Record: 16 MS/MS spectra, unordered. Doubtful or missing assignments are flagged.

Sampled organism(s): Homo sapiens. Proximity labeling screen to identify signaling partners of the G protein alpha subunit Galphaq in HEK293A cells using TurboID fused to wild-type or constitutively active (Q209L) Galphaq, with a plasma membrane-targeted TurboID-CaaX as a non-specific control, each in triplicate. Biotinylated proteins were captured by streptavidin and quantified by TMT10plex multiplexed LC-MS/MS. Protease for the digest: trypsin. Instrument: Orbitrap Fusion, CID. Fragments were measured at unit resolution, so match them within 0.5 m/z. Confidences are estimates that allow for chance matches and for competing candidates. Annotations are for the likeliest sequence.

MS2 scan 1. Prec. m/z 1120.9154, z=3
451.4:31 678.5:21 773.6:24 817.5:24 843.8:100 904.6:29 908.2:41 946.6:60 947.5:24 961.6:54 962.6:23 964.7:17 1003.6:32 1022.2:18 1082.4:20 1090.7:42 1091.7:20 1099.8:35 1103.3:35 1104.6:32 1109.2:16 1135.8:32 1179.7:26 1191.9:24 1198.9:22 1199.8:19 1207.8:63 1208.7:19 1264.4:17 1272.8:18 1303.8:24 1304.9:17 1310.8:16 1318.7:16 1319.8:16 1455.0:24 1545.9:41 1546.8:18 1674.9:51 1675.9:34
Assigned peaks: 451.4 is y1 +K[+304.2071] | 678.5 is y4 +GGL | 904.6 is y6 +PE | 961.6 is y7 +G | 1090.7 is y8 +E | 1303.8 is y10 +NV | 843.8 is y14^2+ | 908.2 is y15^2+ +E | 964.7 is y16^2+ +I | 1207.8 is y21^2+ | 817.5 is b5 | 946.6 is b6 +E | 1003.6 is b7 +G | 1318.7 is b10 +PSM | 1545.9 is b12 +NI | 773.6 is b12^2+ | 1674.9 is b13 +E | 1135.8 is b19^2+ | 1198.9 is y21-H2O^2+ | 1319.8 is y23-H2O^2+ | 947.5 is b6 isotope | 962.6 is y7 isotope | 1091.7 is y8 isotope | 1304.9 is y10 isotope | 1546.8 is b12 isotope | 1675.9 is b13 isotope
Top candidate: [+304.2071]-GDINIEGPSMNIEGPDLNVEGPEGGLK[+304.2071] with an M+1 precursor (0.60); alternatively [+304.2071]-GDINIEGPSMN[+0.9840]IEGPDLNVEGPEGGLK[+304.2071] (0.20); alternatively [+304.2071]-GDINIEGPSMNIEGPDLN[+0.9840]VEGPEGGLK[+304.2071] (0.05)

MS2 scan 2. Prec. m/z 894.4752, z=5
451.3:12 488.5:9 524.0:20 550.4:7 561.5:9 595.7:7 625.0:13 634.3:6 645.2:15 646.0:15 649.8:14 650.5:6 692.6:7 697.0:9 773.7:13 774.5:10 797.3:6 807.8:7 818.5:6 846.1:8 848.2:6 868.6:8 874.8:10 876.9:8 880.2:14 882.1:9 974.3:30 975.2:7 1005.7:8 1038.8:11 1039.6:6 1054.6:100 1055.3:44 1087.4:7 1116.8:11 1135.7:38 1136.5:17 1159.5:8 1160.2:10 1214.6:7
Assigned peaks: 451.3 is y1 +K[+304.2071] | 550.4 is y2 +V | 697.0 is y7^2+ | 797.3 is y9^2+ +AE | 874.8 is y18^3+ | 1054.6 is y23^3+ | 1087.4 is y24^3+ +V | 1135.7 is y26^3+ +GS | 634.3 is b3 +[+304.2071]-TEV | 561.5 is b8^2+
Top candidate: [+304.2071]-TEVEETAGSVPAEELVEMDAEPQEAEPAK[+304.2071]ELVK[+304.2071] with an M+1 precursor (0.85)
Mods: a TMTpro tag on the N-terminus, a TMTpro tag on K29 and a TMTpro tag on K33
Calculated monoisotopic mass: 4466.3084 Da
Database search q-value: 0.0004

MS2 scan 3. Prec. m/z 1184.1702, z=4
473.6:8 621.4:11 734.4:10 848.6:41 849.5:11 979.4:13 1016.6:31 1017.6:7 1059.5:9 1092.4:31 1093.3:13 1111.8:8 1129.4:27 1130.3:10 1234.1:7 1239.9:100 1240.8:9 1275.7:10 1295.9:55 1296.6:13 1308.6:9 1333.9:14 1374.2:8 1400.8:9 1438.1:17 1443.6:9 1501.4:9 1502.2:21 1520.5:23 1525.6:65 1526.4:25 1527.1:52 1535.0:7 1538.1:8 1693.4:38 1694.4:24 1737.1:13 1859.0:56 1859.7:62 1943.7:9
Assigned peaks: 1308.6 is y17^2+ | 1374.2 is y18^2+ +M | 1502.2 is y20^2+ +QQ | 1538.1 is y21^2+ +A | 1693.4 is y24^2+ +PLT | 1129.4 is y24^3+ | 1737.1 is y25^2+ +S | 1859.0 is y27^2+ +PF | 1239.9 is y27^3+ | 1295.9 is y29^3+ +PA | 1333.9 is y30^3+ +N | 1400.8 is y32^3+ +SL | 621.4 is b3 +[+304.2071]-TQS | 734.4 is b4 +L | 848.6 is b5 +N | 473.6 is b6^2+ +P | 1016.6 is b7 +A | 1275.7 is b18^2+ | 1520.5 is b33^3+ | 1059.5 is y22^3+ or b17^2+ | 1443.6 is y33^3+ or b31-H2O^3+ | 849.5 is b5 isotope | 1017.6 is b7 isotope
Top candidate: [+304.2071]-TQSLNPAPFSPLTAQQMK[+304.2071]PEK[+304.2071]PSTLQ[+0.9840]RPQETVIR with an M+1 precursor (0.25); alternatively [+304.2071]-TQSLNPAPFSPLTAQQMK[+304.2071]PEK[+304.2071]PSTLQRPQ[+0.9840]ETVIR with an M+1 precursor (0.25); alternatively [+304.2071]-TQSLNPAPFSPLTAQQ[+0.9840]MK[+304.2071]PEK[+304.2071]PSTLQRPQETVIR with an M+1 precursor (0.20); alternatively [+304.2071]-TQSLNPAPFSPLTAQ[+0.9840]QMK[+304.2071]PEK[+304.2071]PSTLQRPQETVIR with an M+1 precursor (0.10)

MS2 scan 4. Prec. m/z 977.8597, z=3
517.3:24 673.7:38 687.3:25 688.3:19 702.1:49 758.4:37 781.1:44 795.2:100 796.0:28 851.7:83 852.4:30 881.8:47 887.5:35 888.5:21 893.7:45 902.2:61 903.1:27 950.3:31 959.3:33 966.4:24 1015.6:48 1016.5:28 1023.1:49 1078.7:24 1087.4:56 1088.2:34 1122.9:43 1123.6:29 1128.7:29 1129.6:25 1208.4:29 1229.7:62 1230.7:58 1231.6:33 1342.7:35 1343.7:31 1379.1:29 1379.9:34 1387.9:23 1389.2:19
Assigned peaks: 517.3 is y4 | 687.3 is y6 +GI | 758.4 is y7 +A | 887.5 is y8 +E | 1015.6 is y9 +Q | 1128.7 is y10 +L | 1229.7 is y11 +T | 1342.7 is y12 +I | 852.4 is b12^2+ | 959.3 is b14^2+ +TL | 1023.1 is b15^2+ +Q | 1208.4 is b19^2+ | 1379.1 is b22^2+ +NLD | 893.7 is b13-H2O^2+ | 1078.7 is b16-H2O^2+ | 1016.5 is y9 isotope | 1129.6 is y10 isotope | 1230.7 is y11 isotope | 1343.7 is y12 isotope
Top candidate: [+304.2071]-RVEESVVN[+0.9840]QGWITLQEAGINLDR (0.55); alternatively [+304.2071]-RVEESVVNQ[+0.9840]GWITLQEAGINLDR (0.25); alternatively [+304.2071]-RVEESVVNQGWITLQ[+0.9840]EAGINLDR (0.05)

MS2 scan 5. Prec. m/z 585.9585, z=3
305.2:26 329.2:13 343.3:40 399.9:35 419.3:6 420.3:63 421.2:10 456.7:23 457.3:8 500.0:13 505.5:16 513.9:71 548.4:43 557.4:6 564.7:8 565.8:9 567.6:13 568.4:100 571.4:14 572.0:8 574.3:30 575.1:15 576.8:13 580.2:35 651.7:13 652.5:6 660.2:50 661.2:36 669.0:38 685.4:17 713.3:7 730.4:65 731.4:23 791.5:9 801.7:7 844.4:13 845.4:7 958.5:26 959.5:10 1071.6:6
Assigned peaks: 574.3 is y5 | 730.4 is y7 +S[-18.0106]S | 844.4 is y8 +N | 958.5 is y9 +N | 1071.6 is y10 +L | 669.0 is y12^2+ +QH | 420.3 is b1 +[+304.2071]-D | 685.4 is b3 +QH | 343.3 is b3^2+ | 399.9 is b4^2+ +L | 456.7 is b5^2+ +N | 513.9 is b6^2+ +N | 791.5 is b12^2+ | 557.4 is y5-NH3 | 713.3 is y7-NH3 | 548.4 is b7^2+ or b2 | 580.2 is prec-H2O^3+ | 421.2 is b1 isotope | 731.4 is y7 isotope | 845.4 is y8 isotope | 959.5 is y9 isotope
Top candidate: [+304.2071]-DQHLNNS[-18.0106]SSSPQR (0.80); alternatively [+304.2071]-DQHLNNSS[-18.0106]SSPQR (0.05)

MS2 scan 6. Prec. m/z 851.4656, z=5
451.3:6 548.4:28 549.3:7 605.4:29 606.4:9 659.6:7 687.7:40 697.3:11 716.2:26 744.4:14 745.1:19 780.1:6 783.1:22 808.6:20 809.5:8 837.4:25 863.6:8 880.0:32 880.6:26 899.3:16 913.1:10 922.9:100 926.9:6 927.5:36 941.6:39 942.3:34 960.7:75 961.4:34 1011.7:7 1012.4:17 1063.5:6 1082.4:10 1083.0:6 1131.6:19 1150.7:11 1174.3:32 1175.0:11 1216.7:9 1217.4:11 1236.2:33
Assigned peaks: 451.3 is y1 +K[+304.2071] | 548.4 is y2 +P | 605.4 is y3 +G | 687.7 is y12^2+ | 744.4 is y14^2+ +GG | 780.1 is y15^2+ +A | 808.6 is y16^2+ +G | 1082.4 is y21^2+ | 697.3 is b6^2+ | 899.3 is b18^3+ | 922.9 is b19^3+ +A | 942.3 is b20^3+ +G | 961.4 is b21^3+ +G | 1012.4 is b23^3+ +PG | 1063.5 is b25^3+ +PG | 1150.7 is b28^3+ +GFG | 1217.4 is b30^3+ +AQ | 1236.2 is b31^3+ +G | 1174.3 is b15^2+ or b29^3+ | 549.3 is y2 isotope | 606.4 is y3 isotope
Top candidate: [+304.2071]-RK[+304.2071]ELEQVC[+57.0215]N[+0.9840]PIISGLYQGAGGPGPGGFGAQGPK[+304.2071] (0.40); alternatively [+304.2071]-RK[+304.2071]ELEQ[+0.9840]VC[+57.0215]NPIISGLYQGAGGPGPGGFGAQGPK[+304.2071] (0.25); alternatively [+304.2071]-RK[+304.2071]ELEQVC[+57.0215]NPIISGLYQGAGGPGPGGFGAQGPK[+304.2071] with an M+1 precursor (0.15)

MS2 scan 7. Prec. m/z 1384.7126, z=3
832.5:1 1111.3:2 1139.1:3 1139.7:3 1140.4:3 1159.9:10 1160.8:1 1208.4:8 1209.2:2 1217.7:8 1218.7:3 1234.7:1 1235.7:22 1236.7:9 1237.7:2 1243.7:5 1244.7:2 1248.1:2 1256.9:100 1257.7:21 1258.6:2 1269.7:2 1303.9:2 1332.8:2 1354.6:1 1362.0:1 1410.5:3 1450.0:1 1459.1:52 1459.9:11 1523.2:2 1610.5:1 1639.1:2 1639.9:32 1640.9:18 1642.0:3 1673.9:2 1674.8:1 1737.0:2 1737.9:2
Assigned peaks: 1243.7 is y11 | 1111.3 is y20^2+ | 1159.9 is y21^2+ +P | 1208.4 is y22^2+ +P | 1256.9 is y23^2+ +P | 1410.5 is y26^2+ +PPL | 1459.1 is y27^2+ +P | 1235.7 is b9 | 1639.9 is b13 | 1737.0 is b14 +P | 1217.7 is b9-H2O | 1236.7 is b9 isotope | 1244.7 is y11 isotope | 1640.9 is b13 isotope | 1737.9 is b14 isotope
Top candidate: [+304.2071]-ALDEVTSSQPPPLPPPPPPAQETQEPSPILDSEETR with an M+1 precursor (0.30); alternatively [+304.2071]-ALDEVTSSQPPPLPPPPPPAQ[+0.9840]ETQEPSPILDSEETR (0.25); alternatively [+304.2071]-ALDEVTSSQPPPLPPPPPPAQETQ[+0.9840]EPSPILDSEETR (0.25)

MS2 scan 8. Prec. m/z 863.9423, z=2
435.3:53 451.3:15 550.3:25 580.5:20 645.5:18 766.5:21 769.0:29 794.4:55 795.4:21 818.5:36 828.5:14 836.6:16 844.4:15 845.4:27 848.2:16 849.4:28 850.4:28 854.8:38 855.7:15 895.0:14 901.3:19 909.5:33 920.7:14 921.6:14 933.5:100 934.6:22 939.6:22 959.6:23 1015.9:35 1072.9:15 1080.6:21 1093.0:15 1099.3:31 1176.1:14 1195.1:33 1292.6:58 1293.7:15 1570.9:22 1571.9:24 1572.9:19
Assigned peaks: 435.3 is y3 +LFR | 550.3 is y4 +N[+0.9840] | 794.4 is y6 +FP | 909.5 is y7 +D | 818.5 is b5 | 933.5 is b6 +D | 1080.6 is b7 +F | 1292.6 is b9 +PN[+0.9840] | 854.8 is prec-H2O^2+ | 795.4 is y6 isotope | 934.6 is b6 isotope | 1293.7 is b9 isotope
Top candidate: [+304.2071]-VNNADDFPN[+0.9840]LFR (0.60)

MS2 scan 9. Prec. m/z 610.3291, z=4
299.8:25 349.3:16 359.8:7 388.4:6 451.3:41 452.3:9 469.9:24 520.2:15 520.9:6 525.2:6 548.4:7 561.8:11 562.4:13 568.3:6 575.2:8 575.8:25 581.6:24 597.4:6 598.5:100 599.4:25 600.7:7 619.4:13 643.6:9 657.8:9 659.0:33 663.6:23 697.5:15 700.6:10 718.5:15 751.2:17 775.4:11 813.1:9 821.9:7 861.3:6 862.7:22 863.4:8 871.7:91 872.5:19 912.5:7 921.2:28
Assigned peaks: 451.3 is y1 +K[+304.2071] | 598.5 is y2 +F | 299.8 is y2^2+ | 697.5 is y3 +V | 349.3 is y3^2+ | 643.6 is y8^2+ | 700.6 is y9^2+ +N | 751.2 is y10^2+ +T | 861.3 is y12^2+ +GY | 548.4 is b3 +[+304.2071]-GAN[+0.9840] | 619.4 is b4 +A | 718.5 is b5 +V | 359.8 is b5^2+ | 775.4 is b6 +G | 469.9 is b7^2+ +Y | 659.0 is b10^2+ +TNY | 821.9 is b13^2+ +PDN | 871.7 is b14^2+ +V | 921.2 is b15^2+ +V | 568.3 is b9-H2O^2+ | 813.1 is b13-H2O^2+ | 862.7 is b14-H2O^2+ | 520.2 is b8^2+ or a3 | 452.3 is y1 isotope | 599.4 is y2 isotope
Top candidate: [+304.2071]-GAN[+0.9840]AVGYTNYPDNVVFK[+304.2071] (0.95)
Mods: a TMTpro tag on the N-terminus, deamidation on N3 and a TMTpro tag on K17
Calculated monoisotopic mass: 2437.2775 Da
Precursor error: +4.0 ppm
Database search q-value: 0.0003

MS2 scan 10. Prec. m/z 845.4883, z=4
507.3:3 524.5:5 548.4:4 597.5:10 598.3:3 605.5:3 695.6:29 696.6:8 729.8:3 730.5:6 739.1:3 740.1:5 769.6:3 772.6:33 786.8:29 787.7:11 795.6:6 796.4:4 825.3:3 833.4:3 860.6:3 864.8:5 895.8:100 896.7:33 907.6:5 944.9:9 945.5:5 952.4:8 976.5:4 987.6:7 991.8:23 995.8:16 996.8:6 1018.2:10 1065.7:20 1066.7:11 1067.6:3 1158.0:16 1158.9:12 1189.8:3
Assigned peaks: 548.4 is y2 +PK[+304.2071] | 605.5 is y3 +G | 895.8 is y11^2+ | 952.4 is y12^2+ +I | 995.8 is y13^2+ +S | 1158.0 is y16^2+ +PQV | 772.6 is y16^3+ | 907.6 is b6 | 1065.7 is b8 +SA | 695.6 is b11^2+ +PQV | 739.1 is b12^2+ +S | 795.6 is b13^2+ +I | 976.5 is b7-H2O | 786.8 is b13-H2O^2+ | 1066.7 is b8 isotope
Top candidate: [+304.2071]-TPSFGISAPQVSIPDVNVN[+0.9840]LK[+304.2071]GPK[+304.2071] (0.45); alternatively [+304.2071]-TPSFGISAPQVSIPDVN[+0.9840]VNLK[+304.2071]GPK[+304.2071] (0.40)

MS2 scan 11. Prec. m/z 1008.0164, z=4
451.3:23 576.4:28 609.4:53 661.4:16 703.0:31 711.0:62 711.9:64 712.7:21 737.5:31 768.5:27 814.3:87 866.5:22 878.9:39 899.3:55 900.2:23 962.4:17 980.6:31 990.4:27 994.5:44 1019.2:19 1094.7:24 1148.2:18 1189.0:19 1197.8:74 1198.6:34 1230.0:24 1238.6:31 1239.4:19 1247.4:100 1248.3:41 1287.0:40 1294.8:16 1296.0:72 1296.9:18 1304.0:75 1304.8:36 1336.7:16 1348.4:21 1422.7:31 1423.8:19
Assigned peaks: 451.3 is y1 +K[+304.2071] | 609.4 is y3 +GT | 980.6 is y8 | 1422.7 is y12 | 711.9 is y12^2+ | 768.5 is y13^2+ +L | 1296.0 is y22^2+ | 866.5 is b5 | 1094.7 is b7 +VE | 576.4 is b8^2+ +G | 1019.2 is b16^2+ | 1148.2 is b18^2+ +EE | 1197.8 is b19^2+ +V | 1247.4 is b20^2+ +V | 1304.0 is b21^2+ +L | 1294.8 is b21-H2O^2+ | 737.5 is y5 or b4 | 1238.6 is y10 or y21^2+ | 1423.8 is y12 isotope
Top candidate: [+304.2071]-TMTVEVEGSTVNDQQLEEVVLPSEEEGGGAGTK[+304.2071] with an M+1 precursor (0.80)

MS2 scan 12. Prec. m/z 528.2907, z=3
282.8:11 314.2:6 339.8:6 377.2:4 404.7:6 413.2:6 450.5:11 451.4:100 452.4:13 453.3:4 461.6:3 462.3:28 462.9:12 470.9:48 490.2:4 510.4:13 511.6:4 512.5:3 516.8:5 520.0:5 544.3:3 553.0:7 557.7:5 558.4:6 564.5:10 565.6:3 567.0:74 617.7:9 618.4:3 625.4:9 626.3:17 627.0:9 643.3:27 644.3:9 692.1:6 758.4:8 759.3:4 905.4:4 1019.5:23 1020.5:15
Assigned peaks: 451.4 is y1 +K[+304.2071] | 564.5 is y2 +L | 282.8 is y2^2+ | 339.8 is y3^2+ +N | 413.2 is y4^2+ +F | 470.9 is y5^2+ +D | 626.3 is y8^2+ +PDV | 692.1 is y9^2+ +M | 544.3 is b5 | 643.3 is b6 +V | 758.4 is b7 +D | 905.4 is b8 +F | 1019.5 is b9 +N | 510.4 is b9^2+ | 567.0 is b10^2+ +L | 314.2 is b3-H2O | 625.4 is b6-H2O | 452.4 is y1 isotope | 565.6 is y2 isotope | 644.3 is b6 isotope | 759.3 is b7 isotope | 1020.5 is b9 isotope
Top candidate: ISMPDVDFNLK[+304.2071] (0.99)
Mods: a TMTpro tag on K11
Calculated monoisotopic mass: 1581.8397 Da
Precursor error: +6.7 ppm
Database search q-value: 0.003

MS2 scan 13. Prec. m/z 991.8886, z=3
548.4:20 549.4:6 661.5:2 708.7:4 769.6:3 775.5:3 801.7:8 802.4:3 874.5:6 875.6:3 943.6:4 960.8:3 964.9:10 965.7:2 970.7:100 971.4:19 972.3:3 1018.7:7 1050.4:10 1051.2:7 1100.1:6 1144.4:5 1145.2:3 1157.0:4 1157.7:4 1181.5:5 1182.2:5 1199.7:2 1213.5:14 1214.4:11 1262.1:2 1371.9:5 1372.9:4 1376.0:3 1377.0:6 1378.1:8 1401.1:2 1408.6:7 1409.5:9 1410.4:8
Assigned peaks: none
Top candidate: no peptide assigned

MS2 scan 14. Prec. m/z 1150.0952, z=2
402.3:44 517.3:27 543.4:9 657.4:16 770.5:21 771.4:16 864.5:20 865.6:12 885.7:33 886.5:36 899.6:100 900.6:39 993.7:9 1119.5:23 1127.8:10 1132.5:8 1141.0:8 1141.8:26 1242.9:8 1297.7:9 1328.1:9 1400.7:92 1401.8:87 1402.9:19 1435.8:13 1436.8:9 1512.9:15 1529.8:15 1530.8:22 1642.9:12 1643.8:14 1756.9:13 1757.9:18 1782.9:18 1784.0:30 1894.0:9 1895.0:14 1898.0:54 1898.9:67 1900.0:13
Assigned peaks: 402.3 is y3 +NLR | 517.3 is y4 +N[+0.9840] | 864.5 is y7 +SFI | 993.7 is y8 +E | 1400.7 is y11 +PYF | 1529.8 is y12 +E | 1642.9 is y13 +L | 1756.9 is y14 +N | 1894.0 is y15 +H | 543.4 is b2 +[+304.2071]-TH | 657.4 is b3 +N | 770.5 is b4 +L | 899.6 is b5 +E | 1435.8 is b9 | 1782.9 is b12 +SFI | 1898.0 is b13 +N[+0.9840] | 1141.0 is prec-H2O^2+ | 865.6 is y7 isotope | 900.6 is b5 isotope | 1401.8 is y11 isotope | 1436.8 is b9 isotope | 1643.8 is y13 isotope | 1898.9 is b13 isotope
Top candidate: [+304.2071]-THNLEPYFESFIN[+0.9840]NLR (0.98)
Mods: a TMTpro tag on the N-terminus and deamidation on N13
Calculated monoisotopic mass: 2298.1605 Da
Precursor error: +6.7 ppm
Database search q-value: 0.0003

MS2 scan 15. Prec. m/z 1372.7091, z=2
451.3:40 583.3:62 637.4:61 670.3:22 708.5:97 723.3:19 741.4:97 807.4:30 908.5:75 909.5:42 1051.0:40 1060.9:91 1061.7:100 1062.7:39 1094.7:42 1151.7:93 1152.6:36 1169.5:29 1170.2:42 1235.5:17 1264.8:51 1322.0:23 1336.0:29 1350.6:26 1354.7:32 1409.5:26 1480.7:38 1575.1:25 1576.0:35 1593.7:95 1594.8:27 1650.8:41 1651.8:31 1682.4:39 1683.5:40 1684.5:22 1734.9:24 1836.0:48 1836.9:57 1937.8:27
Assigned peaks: 451.3 is y1 +K[+304.2071] | 637.4 is y2 +W | 708.5 is y3 +A | 807.4 is y4 +V | 908.5 is y5 +T | 1094.7 is y6 +W | 1151.7 is y7 +G | 1264.8 is y8 +L | 1336.0 is y9 +A | 1734.9 is y14 | 1836.0 is y15 +T | 583.3 is b2 +[+304.2071]-YD | 670.3 is b3 +S | 741.4 is b4 +A | 1409.5 is b12 | 1480.7 is b13 +A | 1593.7 is b14 +L | 1650.8 is b15 +G | 1937.8 is b17 +WT | 723.3 is b4-H2O | 1152.6 is y7 isotope | 1594.8 is b14 isotope | 1651.8 is b15 isotope
Top candidate: [+304.2071]-YDSAPATDGS[-18.0106]GTALGWTVAWK[+304.2071] (0.35); alternatively [+304.2071]-YDSAPATDGSGT[-18.0106]ALGWTVAWK[+304.2071] (0.25); alternatively [+304.2071]-YDSAPATD[-18.0106]GSGTALGWTVAWK[+304.2071] (0.20); alternatively [+304.2071]-YDSAPAT[-18.0106]DGSGTALGWTVAWK[+304.2071] (0.10)

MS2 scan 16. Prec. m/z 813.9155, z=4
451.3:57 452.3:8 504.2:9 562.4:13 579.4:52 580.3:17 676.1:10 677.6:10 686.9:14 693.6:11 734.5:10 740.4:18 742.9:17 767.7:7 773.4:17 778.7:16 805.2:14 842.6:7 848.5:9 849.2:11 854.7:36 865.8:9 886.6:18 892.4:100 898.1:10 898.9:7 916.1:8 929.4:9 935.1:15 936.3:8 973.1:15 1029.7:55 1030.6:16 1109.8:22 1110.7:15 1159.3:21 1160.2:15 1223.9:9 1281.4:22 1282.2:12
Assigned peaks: 451.3 is y1 +K[+304.2071] | 579.4 is y2 +Q | 778.7 is b8^2+ | 865.8 is b10^2+ +SS | 916.1 is b11^2+ +T | 973.1 is b12^2+ +N | 1029.7 is b13^2+ +L | 1109.8 is b14^2+ +C[+57.0215] | 1159.3 is b15^2+ +V | 1223.9 is b16^2+ +E | 1281.4 is b17^2+ +D | 562.4 is y2-NH3 | 848.5 is b2-H2O | 452.3 is y1 isotope | 580.3 is y2 isotope
Top candidate: [+304.2071]-K[+304.2071]EN[+0.9840]EDENSSSTNLC[+57.0215]VEDLQK[+304.2071] (0.75); alternatively [+304.2071]-K[+304.2071]ENEDEN[+0.9840]SSSTNLC[+57.0215]VEDLQK[+304.2071] (0.15)